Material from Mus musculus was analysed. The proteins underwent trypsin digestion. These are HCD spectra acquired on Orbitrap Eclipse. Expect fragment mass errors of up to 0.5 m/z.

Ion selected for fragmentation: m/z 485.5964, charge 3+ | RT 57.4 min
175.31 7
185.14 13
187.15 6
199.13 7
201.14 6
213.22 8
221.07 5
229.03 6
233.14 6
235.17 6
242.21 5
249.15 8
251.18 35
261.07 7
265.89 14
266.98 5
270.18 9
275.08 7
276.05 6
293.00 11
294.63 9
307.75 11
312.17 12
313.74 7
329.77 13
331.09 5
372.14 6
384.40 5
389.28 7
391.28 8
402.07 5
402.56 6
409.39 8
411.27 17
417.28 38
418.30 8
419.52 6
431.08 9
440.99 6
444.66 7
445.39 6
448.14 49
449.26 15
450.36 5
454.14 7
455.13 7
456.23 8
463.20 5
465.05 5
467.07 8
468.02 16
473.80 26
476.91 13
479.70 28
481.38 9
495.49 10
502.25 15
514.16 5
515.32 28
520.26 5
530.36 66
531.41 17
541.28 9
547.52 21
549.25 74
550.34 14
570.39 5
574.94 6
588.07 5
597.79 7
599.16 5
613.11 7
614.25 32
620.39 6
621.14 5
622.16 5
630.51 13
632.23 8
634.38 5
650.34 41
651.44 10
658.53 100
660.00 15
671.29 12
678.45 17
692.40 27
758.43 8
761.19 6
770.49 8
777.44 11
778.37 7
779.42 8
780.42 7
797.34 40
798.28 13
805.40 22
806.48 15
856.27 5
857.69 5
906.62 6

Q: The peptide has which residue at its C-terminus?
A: It is arginine (R).

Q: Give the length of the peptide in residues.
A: 12 residues.

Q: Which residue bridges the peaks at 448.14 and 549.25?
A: The two peaks differ by 101.11; this matches threonine (T), residue mass 101.05.

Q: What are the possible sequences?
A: RLFLQFTTGTDR
Est. probability: 99%

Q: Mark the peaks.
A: 242.21 = a2 | 265.89 = b4 2+ | 270.18 = b2 | 329.77 = b5 2+ | 389.28 = a3 | 391.28 = y3 | 417.28 = b3 | 418.30 = b3 isotope | 448.14 = y4 | 449.26 = y4 isotope | 463.20 = y8 2+ | 479.70 = prec-H2O 3+ | 495.49 = b8-H2O 2+ | 530.36 = b4 | 531.41 = b4 isotope | 549.25 = y5 | 550.34 = y5 isotope | 650.34 = y6 | 651.44 = y6 isotope | 658.53 = b5 | 797.34 = y7 | 798.28 = y7 isotope | 805.40 = b6 | 906.62 = b7

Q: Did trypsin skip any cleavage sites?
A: Missed cleavage count: 1; located after R1.